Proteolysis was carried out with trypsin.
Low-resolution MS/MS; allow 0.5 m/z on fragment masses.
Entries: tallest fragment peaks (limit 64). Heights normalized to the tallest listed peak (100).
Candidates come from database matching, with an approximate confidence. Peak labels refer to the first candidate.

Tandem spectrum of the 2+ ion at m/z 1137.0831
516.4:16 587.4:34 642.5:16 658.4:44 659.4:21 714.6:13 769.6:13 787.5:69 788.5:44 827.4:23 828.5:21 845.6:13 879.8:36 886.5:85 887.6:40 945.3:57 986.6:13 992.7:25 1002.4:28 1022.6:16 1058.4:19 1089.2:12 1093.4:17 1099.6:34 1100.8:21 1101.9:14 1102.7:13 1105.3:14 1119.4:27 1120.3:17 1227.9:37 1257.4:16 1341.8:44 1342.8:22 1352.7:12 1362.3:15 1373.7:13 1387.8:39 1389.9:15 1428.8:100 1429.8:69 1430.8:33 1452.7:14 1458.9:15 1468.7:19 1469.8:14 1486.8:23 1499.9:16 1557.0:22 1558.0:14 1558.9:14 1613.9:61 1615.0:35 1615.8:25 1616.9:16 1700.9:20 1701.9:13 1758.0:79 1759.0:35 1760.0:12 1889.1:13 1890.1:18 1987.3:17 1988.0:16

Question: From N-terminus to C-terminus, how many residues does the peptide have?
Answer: The peptide is 23 residues long.

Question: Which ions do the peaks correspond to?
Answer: 516.4: y4 or b5 | 587.4: y5 | 642.5: b7-H2O | 658.4: y6 | 659.4: y6 isotope | 787.5: y7 | 788.5: y7 isotope | 827.4: b10-H2O | 845.6: b10 | 879.8: y18 2+ | 886.5: y8 | 887.6: y8 isotope | 945.3: y19 2+ | 992.7: y20-H2O 2+ | 1058.4: y21 2+ | 1099.6: y10 | 1100.8: y10 isotope | 1227.9: y11 | 1341.8: y12 | 1342.8: y12 isotope | 1387.8: b15 | 1428.8: y13 | 1429.8: y13 isotope | 1468.7: b16-H2O | 1486.8: b16 | 1499.9: y14 | 1557.0: y15 | 1558.0: y15 isotope | 1613.9: y16 | 1615.0: y16 isotope | 1700.9: y17 | 1701.9: y17 isotope | 1758.0: y18 | 1759.0: y18 isotope | 1889.1: y19 | 1890.1: y19 isotope

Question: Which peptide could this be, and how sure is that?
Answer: TGLIMGSGGASNQNVVEAADILR, probability 0.99

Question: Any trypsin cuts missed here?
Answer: The peptide contains none.